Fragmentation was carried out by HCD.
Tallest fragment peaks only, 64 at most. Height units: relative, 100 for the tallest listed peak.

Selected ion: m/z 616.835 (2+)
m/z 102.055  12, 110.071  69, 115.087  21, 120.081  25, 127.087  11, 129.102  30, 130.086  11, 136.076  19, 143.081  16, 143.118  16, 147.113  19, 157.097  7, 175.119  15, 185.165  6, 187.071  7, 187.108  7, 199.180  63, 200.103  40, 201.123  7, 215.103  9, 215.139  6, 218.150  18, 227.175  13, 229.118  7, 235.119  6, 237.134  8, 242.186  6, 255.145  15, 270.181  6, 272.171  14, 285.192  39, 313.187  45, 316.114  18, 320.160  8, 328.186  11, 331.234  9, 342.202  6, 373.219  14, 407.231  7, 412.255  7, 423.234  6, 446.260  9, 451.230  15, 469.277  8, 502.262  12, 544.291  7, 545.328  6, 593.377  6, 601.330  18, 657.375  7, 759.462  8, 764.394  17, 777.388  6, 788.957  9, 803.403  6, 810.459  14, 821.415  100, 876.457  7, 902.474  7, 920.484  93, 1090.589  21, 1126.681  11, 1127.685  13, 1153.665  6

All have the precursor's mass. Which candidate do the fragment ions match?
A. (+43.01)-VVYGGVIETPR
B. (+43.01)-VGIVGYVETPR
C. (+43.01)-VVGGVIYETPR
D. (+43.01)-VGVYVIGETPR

Which one? B, (+43.01)-VGIVGYVETPR. Matched b and y ions by option: 6 for A, 14 for B, 6 for C and 7 for D.

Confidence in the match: 0.99
Marked peaks:
m/z 821.415: y7
m/z 920.484: y8
m/z 313.187: b3
m/z 200.103: b2
m/z 285.192: a3
m/z 129.102: internal VG-28
m/z 1090.589: y10
m/z 115.087: a1
m/z 136.076: imm Y
m/z 601.330: y5
m/z 764.394: y6
m/z 143.081: b1
m/z 255.145: y2-17
m/z 175.119: y1
m/z 373.219: y3
m/z 272.171: y2
m/z 502.262: y4
m/z 102.055: imm E
m/z 320.160: internal VGY
m/z 469.277: b5
m/z 902.474: y8-18
m/z 229.118: internal VE
m/z 412.255: b4
m/z 157.097: internal VG
m/z 201.123: internal VE-28
m/z 270.181: internal GIV
m/z 803.403: y7-18